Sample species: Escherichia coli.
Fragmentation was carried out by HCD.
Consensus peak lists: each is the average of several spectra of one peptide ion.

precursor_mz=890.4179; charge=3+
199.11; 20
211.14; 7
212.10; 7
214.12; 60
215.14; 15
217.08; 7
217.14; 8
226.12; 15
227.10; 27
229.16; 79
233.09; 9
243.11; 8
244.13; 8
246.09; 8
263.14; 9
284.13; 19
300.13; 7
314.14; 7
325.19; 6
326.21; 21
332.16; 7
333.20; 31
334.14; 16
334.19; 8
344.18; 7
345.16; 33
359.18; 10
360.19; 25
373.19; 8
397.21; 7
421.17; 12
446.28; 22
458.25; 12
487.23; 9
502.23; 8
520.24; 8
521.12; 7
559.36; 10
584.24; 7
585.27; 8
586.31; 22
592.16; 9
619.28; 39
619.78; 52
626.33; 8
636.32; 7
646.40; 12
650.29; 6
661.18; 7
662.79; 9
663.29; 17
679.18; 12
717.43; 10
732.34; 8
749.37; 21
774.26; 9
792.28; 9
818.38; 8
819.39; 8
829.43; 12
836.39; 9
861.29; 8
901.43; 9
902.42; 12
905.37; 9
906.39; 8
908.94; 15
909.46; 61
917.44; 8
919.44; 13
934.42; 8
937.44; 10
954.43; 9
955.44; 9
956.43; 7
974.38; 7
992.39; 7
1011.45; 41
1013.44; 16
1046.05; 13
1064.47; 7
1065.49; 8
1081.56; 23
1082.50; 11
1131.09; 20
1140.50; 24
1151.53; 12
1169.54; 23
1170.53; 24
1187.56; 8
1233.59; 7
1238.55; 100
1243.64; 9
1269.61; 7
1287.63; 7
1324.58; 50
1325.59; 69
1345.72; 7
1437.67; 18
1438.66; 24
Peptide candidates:
1. VNMLQYSTYSVISPEGC(+79.97)ASILWK | almost certain, 99%
Mods: phosphorylation on C17 | Elemental formula: C117H182N27O38PS2 | Calculated monoisotopic mass: 2668.2318 Da | Explained intensity: 31% | Backbone bonds with an ion: 13 of 22 | Source protein: Acetyl-coenzyme A carboxylase carboxyl transferase subunit alpha (accA, P0ABD5) | Protein positions: 217-239 | Taxon: Escherichia coli | Order taken from the database: V1-N2, Y9-S10, V11-C17, W22-K23
Labelled peaks:
  333.20 y2
  446.28 y3
  559.36 y4
  646.40 y5
  717.43 y6
  917.44 y16^2
  214.12 b2
  345.16 b3
  458.25 b4
  586.31 b5
  749.37 b6
  836.39 b7
  937.44 b8
  1187.56 b10
  908.94 y16-17^2
  732.34 b6-17
  818.38 b7-18
  819.39 b7-17
  919.44 b8-18
  1082.50 b9-18
  1169.54 b10-18
  1170.53 b10-17
  1269.61 b11-17
  909.46 a8
  284.13 internal PEG
  314.14 internal SPE
  359.18 internal NML
  373.19 internal MLQ
  487.23 internal NMLQ
  334.19 y2 M+1